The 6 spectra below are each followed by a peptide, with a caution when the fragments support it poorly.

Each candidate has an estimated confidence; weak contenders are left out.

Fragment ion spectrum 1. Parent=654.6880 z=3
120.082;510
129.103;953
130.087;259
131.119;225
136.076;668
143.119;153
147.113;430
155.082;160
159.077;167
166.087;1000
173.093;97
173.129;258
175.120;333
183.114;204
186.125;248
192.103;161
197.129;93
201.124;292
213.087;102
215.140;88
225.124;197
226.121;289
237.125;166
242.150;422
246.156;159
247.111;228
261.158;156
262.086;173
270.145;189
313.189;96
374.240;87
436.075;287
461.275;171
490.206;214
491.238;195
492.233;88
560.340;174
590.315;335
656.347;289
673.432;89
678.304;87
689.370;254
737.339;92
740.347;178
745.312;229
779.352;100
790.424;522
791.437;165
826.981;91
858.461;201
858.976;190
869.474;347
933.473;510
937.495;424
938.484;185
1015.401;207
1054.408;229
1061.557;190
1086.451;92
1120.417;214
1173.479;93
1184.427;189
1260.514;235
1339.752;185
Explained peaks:
- y1 +K, 147.113
- y3 +GG, 261.158
- y4 +L, 374.240
- y7 +SM[Oxidation]E, 737.339
- y9 +PV, 933.473
- y10 +K, 1061.557
- y17(2+), 858.461
- b2 +VM[Oxidation], 247.111
- y1-H2O, 129.103
- y1-NH3, 130.087
- y2-H2O, 186.125
- y9-CH4SO, 869.474
- b2-CH4SO, 183.114
Putative peptide: VM[Oxidation]TAAAQLVKPVSM[Oxidation]ELGGK (90%)
Backbone bonds with an ion: 7 of 18; Taxon: Arabidopsis thaliana; Precursor neutral mass: 1961.042 Da

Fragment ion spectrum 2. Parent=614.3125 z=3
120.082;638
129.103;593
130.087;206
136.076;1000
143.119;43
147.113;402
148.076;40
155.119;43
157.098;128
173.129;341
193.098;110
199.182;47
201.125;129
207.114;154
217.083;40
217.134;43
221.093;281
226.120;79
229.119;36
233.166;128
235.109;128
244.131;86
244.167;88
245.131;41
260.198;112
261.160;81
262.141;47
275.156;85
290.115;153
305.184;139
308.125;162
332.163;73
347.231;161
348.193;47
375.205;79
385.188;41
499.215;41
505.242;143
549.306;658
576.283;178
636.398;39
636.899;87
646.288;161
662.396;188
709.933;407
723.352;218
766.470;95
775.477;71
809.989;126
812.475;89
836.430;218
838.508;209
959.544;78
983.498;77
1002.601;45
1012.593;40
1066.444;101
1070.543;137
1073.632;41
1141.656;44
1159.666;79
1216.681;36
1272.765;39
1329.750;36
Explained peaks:
- y1 +K, 147.113
- y3 +SA, 305.184
- y5 +PF, 549.306
- y5(2+), 275.156
- y6 +I, 662.396
- y7 +I, 775.477
- b2 +FP, 245.131
- b6, 646.288
- b10, 1066.444
- y1-H2O, 129.103
- y1-NH3, 130.087
- y2-NH3, 201.125
- a2, 217.134
- internal PFS, 332.163
- internal PTAND, 499.215
- immonium F, 120.082
Putative peptide: FPTANDFGSEIIPFSAK (90%)
Backbone bonds with an ion: 7 of 16; Precursor neutral mass: 1839.916 Da

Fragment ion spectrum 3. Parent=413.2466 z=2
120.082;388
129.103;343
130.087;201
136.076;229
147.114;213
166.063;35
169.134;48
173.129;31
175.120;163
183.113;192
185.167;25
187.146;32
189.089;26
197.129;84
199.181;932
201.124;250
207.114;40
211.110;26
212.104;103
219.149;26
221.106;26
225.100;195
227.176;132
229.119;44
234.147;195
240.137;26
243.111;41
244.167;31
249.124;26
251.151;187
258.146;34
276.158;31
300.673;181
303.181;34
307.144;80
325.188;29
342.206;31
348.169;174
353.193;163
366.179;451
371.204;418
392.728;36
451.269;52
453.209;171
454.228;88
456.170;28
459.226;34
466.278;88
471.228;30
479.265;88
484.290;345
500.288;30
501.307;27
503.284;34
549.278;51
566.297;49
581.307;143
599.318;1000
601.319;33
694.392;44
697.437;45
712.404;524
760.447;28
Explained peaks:
- y1 +K, 147.114
- y2 +S, 234.147
- y3 +H, 371.204
- y4 +I, 484.290
- y5 +D, 599.318
- y6 +L, 712.404
- b2 +LL, 227.176
- b3 +D, 342.206
- y1-H2O, 129.103
- y1-NH3, 130.087
- y3-H2O, 353.193
- y4-H2O, 466.278
- y5-H2O, 581.307
- y6-H2O, 694.392
- a2, 199.181
- internal LD-CO, 201.124
- internal HS, 225.100
- internal LD, 229.119
- internal IH, 251.151
- internal DIH, 366.179
- internal DIHS, 453.209
- internal LDIH, 479.265
Putative peptide: LLDIHSK (99%)
Backbone bonds with an ion: 6 of 6; Precursor neutral mass: 824.479 Da

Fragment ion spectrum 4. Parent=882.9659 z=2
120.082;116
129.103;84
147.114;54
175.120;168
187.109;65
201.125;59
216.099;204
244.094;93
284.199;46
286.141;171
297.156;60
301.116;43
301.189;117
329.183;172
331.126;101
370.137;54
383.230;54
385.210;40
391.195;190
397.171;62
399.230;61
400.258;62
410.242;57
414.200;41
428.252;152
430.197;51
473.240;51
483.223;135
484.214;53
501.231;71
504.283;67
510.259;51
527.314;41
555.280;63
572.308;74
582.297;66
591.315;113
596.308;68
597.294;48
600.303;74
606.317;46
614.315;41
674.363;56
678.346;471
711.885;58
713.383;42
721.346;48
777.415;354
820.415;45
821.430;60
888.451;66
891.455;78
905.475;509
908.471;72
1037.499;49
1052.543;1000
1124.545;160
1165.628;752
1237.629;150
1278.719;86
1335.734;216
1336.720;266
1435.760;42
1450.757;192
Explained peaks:
- y1 +R, 175.120
- y3 +SE, 391.195
- y4 +I, 504.283
- y5 +S, 591.315
- y6 +S, 678.346
- y7 +V, 777.415
- y8 +Q, 905.475
- y9 +F, 1052.543
- y10 +L, 1165.628
- y11 +L, 1278.719
- y12 +G, 1335.734
- y13 +D, 1450.757
- b2 +VS, 187.109
- b4 +QD, 430.197
- b6 +GL, 600.303
- b7 +L, 713.383
- y8-NH3, 888.451
- b3-H2O, 297.156
- b6-H2O, 582.297
- a6, 572.308
- internal SI, 201.125
- internal SQ, 216.099
- internal QD, 244.094
- internal GLL, 284.199
- internal DGL, 286.141
- internal QDG, 301.116
- internal SQD, 331.126
- internal QDGL, 414.200
- immonium F, 120.082
Putative peptide: VSQDGLLFQVSSISER (99%)
Backbone bonds with an ion: 13 of 15; Precursor neutral mass: 1763.917 Da

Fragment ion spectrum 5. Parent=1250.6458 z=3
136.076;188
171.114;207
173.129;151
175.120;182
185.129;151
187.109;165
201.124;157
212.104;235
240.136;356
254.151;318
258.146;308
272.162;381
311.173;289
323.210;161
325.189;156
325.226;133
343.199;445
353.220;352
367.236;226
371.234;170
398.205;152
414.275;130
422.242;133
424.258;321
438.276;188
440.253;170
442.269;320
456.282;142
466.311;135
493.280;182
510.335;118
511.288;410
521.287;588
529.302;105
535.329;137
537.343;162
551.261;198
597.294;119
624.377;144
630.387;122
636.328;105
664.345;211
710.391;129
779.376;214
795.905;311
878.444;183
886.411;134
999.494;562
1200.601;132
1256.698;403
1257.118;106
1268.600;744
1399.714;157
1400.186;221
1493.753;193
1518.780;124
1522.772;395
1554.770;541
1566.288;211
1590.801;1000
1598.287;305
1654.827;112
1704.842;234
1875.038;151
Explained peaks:
- y1 +R, 175.120
- y4 +QFA, 521.287
- y7 +SYD, 886.411
- y8 +I, 999.494
- y11 +PGD, 1268.600
- y13 +PK, 1493.753
- y14 +P, 1590.801
- y14(2+), 795.905
- y15 +N, 1704.842
- y28(2+), 1554.770
- y29(2+) +S, 1598.287
- y30(2+) +L, 1654.827
- b2 +VA, 171.114
- b3 +S, 258.146
- b4 +I, 371.234
- b5 +A, 442.269
- y28-CH4SO(2+), 1522.772
- y29-CH4SO(2+), 1566.288
- b3-H2O, 240.136
- b4-H2O, 353.220
- b5-H2O, 424.258
- b6-H2O, 537.343
- b7-H2O, 624.377
- a5, 414.275
- internal SI-CO, 173.129
- internal IA, 185.129
- internal VS, 187.109
- internal SI, 201.124
- internal PN, 212.104
- internal ASI-H2O, 254.151
- internal ASI, 272.162
- internal PNV, 311.173
- internal PPK, 323.210
- internal ASIA, 343.199
- internal SPNV, 398.205
- immonium Y, 136.076
Putative peptide: VASIALSPNVSAQIFM[Oxidation]GLMVNPPKPGDISYDQFAR (50%); alternatively VASIALSPNVSAQIFMGLM[Oxidation]VNPPKPGDISYDQFAR (40%)
Taxon: Arabidopsis thaliana; Precursor neutral mass: 3748.916 Da

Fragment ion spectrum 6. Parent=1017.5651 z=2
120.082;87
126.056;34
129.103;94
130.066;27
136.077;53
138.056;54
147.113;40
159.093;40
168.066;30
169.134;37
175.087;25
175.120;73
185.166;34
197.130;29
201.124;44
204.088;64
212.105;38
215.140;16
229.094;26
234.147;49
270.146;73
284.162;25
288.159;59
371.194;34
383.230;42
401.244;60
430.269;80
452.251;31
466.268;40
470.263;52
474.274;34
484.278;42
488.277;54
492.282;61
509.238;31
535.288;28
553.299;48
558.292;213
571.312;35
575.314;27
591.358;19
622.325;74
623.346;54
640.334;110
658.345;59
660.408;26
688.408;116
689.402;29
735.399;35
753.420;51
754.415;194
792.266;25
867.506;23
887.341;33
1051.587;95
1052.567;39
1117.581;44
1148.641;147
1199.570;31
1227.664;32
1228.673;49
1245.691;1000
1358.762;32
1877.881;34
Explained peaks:
- y1 +K, 147.113
- y5, 558.292
- y7 +PV, 754.415
- y8 +L, 867.506
- y10 +PS, 1051.587
- y11 +P, 1148.641
- y12 +P, 1245.691
- y12(2+), 623.346
- y13 +L, 1358.762
- b3 +SSL, 288.159
- b4 +L, 401.244
- b5 +S, 488.277
- b6 +S, 575.314
- y1-H2O, 129.103
- y2-NH3, 201.124
- y6-NH3, 640.334
- y12-H2O, 1227.664
- y12-NH3, 1228.673
- b3-H2O, 270.146
- b4-H2O, 383.230
- b5-H2O, 470.263
- b7-H2O, 658.345
- internal PV-CO, 169.134
- internal PV, 197.130
- internal TL, 215.140
- internal PPPSL, 492.282
- internal PPSLPV, 591.358
Putative peptide: SSLLSSTLPPPSLPVPENAK (98%)
Backbone bonds with an ion: 12 of 19; Precursor neutral mass: 2033.116 Da

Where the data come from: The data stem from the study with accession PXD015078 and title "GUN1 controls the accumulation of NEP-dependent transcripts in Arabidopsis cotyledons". Material from Arabidopsis thaliana was analysed. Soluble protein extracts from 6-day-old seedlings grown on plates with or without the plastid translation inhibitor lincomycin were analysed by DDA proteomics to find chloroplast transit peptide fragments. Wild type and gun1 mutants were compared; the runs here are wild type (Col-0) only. Digestion protease: trypsin. What were the spectra measured on? Q Exactive.